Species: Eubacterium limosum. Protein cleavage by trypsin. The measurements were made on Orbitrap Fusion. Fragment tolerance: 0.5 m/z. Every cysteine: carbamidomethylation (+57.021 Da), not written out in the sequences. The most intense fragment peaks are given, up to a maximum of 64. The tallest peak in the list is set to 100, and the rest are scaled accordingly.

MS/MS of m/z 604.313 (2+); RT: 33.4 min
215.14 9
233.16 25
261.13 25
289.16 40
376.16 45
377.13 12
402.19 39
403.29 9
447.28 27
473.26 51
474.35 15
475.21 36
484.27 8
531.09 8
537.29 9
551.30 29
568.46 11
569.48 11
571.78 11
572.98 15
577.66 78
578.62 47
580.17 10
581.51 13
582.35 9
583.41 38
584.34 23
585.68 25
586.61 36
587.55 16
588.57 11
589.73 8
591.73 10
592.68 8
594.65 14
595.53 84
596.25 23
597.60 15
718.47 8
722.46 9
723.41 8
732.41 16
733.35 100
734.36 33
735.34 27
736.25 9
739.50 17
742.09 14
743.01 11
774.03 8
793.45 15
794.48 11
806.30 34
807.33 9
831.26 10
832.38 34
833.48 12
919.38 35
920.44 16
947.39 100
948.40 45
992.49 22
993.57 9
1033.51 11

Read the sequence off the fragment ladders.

Taking the precursor at m/z 604.313 with its charge of 2+, we get a neutral mass of 1206.611 Da.

The y-ion series, read from the C-terminus, with a start of 19.018 (water plus a proton):
y2 289.16: +270.14 = a gap (could be N + R, in either order)
y3 402.19: +113.03 = L/I
y4 473.26: +71.07 = A
y6 733.35: +260.09 = a gap (could be E + M, or F + L/I, or L/I + M(+15.99), or P + Y, in either order)
y7 832.38: +99.03 = V
y8 947.39: +115.01 = D
From the final y ion to the full peptide (MH+): 260.23 = a gap (could be E + M, or F + L/I, or L/I + M(+15.99), or P + Y, in either order)

b series, N-terminal residue first, counted from a proton (1.007):
b2 261.13: +260.12 = a gap (could be E + M, or F + L/I, or L/I + M(+15.99), or P + Y, in either order)
b3 376.16: +115.03 = D
b4 475.21: +99.05 = V
b 806.30: +331.09 = a stretch of undetermined residues
b 919.38: +113.08 = L/I
b 1033.51: +114.13 = N
Taking water and the last b ion from MH+ leaves 156.10 = R

The steps fix {260.12}DV{260.09}ALNR, where a mass stands for residues that they leave open. L = Leu or Ile.

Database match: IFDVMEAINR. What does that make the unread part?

IF accounts for the 260.12 gap (calc. 260.152).
ME accounts for the 260.09 gap (calc. 260.083).
Calculated mass 1206.607 Da; observed 1206.611 Da.

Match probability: 0.99
Explained peaks:
289.16	y2
402.19	y3
473.26	y4
733.35	y6
832.38	y7
947.39	y8
261.13	b2
376.16	b3
475.21	b4
806.30	b7
919.38	b8
1033.51	b9
233.16	a2
447.28	a4
595.53	precursor-H2O²⁺
377.13	b3 M+1
403.29	y3 M+1
734.36	y6 M+1
807.33	b7 M+1
833.48	y7 M+1
920.44	b8 M+1
948.40	y8 M+1